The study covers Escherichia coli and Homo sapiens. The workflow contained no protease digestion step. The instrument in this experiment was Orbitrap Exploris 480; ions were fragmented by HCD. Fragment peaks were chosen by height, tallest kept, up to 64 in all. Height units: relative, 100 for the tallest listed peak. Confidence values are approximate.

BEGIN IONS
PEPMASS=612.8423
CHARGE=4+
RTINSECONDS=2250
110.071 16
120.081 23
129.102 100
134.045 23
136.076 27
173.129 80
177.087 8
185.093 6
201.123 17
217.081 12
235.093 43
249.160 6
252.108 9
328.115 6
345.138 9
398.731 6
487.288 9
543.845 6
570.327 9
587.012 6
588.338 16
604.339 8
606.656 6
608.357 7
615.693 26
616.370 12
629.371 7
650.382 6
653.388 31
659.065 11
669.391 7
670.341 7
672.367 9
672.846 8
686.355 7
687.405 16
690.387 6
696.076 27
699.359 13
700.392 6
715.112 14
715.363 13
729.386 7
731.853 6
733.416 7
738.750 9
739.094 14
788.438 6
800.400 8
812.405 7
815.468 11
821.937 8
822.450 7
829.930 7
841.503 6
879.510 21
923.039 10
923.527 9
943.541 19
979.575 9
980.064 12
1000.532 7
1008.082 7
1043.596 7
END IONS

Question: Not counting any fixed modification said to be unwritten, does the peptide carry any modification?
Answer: None.

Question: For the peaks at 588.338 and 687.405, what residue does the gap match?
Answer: The gap comes to 99.067. The residue that fits is valine (V), residue mass 99.068.

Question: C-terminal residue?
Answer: Aspartate (D)

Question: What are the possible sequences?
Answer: SLKGTTVTPDKRKGLVYIQQTD 0.99

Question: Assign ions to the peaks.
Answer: 134.045 is y1+ | 136.076 is immonium Y | 173.129 is a2+ | 201.123 is b2+ | 217.081 is y2-H2O+ | 235.093 is y2+ | 345.138 is y3-H2O+ | 487.288 is b5+ | 570.327 is b6-H2O+ | 588.338 is b6+ | 615.693 is b17+++ | 653.388 is b18+++ | 669.391 is b7-H2O+ | 687.405 is b7+ | 696.076 is b19+++ | 822.450 is y14-NH3++ | 841.503 is b16++ | 923.039 is b17++ | 979.575 is b18++ | 1000.532 is b10+

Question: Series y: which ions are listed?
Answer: y1 and y2.